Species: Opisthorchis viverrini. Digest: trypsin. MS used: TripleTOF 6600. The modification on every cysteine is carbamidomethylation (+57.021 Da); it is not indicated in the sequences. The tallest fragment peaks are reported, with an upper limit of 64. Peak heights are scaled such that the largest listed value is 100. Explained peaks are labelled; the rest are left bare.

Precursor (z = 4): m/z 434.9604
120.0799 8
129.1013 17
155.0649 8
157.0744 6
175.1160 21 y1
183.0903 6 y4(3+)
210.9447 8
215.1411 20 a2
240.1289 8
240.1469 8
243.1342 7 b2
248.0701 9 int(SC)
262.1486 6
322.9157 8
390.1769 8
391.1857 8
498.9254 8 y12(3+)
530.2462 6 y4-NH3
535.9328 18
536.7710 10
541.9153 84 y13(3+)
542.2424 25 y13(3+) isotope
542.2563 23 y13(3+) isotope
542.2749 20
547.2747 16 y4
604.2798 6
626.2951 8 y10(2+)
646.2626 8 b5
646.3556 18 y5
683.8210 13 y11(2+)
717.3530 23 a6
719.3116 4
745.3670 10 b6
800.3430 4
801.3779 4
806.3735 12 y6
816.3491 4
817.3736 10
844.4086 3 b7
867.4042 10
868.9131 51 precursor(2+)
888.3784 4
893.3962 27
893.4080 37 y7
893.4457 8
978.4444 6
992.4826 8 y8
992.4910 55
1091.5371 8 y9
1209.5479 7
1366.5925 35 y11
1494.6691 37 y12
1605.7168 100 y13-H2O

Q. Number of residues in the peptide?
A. Peptide length = 14 residues.

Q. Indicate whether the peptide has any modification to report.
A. Modifications to report: none.

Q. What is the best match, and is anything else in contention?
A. IEKDCVVSCVEKDR
Chance of being right: 99%

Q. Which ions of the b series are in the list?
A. b2, b5, b6 and b7.

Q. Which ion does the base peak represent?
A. m/z 1605.7168: y13-H2O, the last 13 residues (EKDCVVSCVEKDR), charge 1+ after loss of water.

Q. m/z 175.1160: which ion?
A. The m/z 175.1160 peak is y1, meaning the last residue (R), charge 1+.